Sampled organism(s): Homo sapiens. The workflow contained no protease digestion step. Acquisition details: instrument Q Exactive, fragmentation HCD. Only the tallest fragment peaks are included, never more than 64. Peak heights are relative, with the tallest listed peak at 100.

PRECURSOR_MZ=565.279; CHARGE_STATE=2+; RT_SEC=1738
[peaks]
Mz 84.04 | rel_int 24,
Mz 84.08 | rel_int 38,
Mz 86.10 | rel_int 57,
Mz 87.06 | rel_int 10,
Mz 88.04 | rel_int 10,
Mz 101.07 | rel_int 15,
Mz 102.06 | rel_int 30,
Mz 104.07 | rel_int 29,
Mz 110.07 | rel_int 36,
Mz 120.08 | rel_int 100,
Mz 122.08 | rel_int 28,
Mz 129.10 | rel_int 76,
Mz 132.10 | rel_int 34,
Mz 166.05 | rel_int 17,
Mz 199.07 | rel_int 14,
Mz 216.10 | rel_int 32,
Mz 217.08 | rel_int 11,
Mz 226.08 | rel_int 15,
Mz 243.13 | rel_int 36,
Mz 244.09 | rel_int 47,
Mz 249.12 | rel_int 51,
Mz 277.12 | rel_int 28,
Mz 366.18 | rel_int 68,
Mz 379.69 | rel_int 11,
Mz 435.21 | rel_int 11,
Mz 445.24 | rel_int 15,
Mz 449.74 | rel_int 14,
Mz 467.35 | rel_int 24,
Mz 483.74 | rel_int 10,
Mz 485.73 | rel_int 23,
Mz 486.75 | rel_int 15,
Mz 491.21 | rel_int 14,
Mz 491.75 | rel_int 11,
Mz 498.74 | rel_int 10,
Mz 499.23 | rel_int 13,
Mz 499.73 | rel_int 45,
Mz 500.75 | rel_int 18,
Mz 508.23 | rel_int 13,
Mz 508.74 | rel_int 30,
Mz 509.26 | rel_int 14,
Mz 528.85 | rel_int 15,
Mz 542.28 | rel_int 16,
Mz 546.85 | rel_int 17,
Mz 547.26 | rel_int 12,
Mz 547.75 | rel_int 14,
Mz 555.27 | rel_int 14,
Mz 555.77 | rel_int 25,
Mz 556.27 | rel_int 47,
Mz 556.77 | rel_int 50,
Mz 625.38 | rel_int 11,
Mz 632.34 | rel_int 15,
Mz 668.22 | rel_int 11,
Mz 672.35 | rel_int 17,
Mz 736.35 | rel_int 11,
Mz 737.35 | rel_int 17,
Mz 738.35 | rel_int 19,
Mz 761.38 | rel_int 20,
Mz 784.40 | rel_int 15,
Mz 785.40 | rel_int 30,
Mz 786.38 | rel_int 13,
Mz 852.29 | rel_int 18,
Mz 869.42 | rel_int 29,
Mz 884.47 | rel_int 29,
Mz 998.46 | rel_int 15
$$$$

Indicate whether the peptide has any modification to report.
Yes, record cyclisation to pyroglutamate on the N-terminus.

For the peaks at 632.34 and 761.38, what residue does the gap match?
The distance between the peaks is 129.04, which fits the residue mass of glutamate (E), 129.04.

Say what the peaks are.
{"86.10": "Imm-L/I", "556.77": "precursor-NH3++", "556.27": "precursor-H2O++", "499.73": "b8++", "84.08": "Imm-K-NH3", "243.13": "y2-H2O+", "132.10": "y1+", "102.06": "Imm-E", "869.42": "b7+", "84.04": "a1+", "761.38": "y6+", "445.24": "y7++", "632.34": "y5+", "998.46": "b8+", "101.07": "Imm-Q", "491.21": "b8-NH3++", "435.21": "b7++"}

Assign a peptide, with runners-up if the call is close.
1. [Gln->pyro-Glu]-QEKERSQEL (confidence 0.99)